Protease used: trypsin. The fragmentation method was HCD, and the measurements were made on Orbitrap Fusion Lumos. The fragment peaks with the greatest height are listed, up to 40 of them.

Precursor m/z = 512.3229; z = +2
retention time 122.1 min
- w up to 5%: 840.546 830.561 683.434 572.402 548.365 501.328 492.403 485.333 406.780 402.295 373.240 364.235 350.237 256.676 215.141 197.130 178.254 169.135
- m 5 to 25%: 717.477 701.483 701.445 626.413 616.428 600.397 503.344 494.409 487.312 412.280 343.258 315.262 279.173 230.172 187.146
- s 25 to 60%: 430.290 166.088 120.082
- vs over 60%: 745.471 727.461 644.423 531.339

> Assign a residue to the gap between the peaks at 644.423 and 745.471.
A gap of 101.048 fits threonine (T), residue mass 101.048.

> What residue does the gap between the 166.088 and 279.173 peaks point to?
Delta = 113.085; match: leucine or isoleucine (L/I) (residue mass 113.084).

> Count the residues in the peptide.
Its length is 7 residues.

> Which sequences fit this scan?
  (tmt)-LSTLTIF (prob. 0.99)

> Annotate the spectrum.
120.082: imm. F; 166.088: y1; 187.146: TL-CO internal; 197.130: TL-H2O internal; 215.141: TL internal; 230.172: intact tag; 279.173: y2; 315.262: a1; 343.258: b1; 402.295: a2; 412.280: b2-H2O; 430.290: b2; 503.344: a3; 531.339: b3; 616.428: a4; 626.413: b4-H2O; 644.423: b4; 717.477: a5; 727.461: b5-H2O; 745.471: b5; 840.546: b6-H2O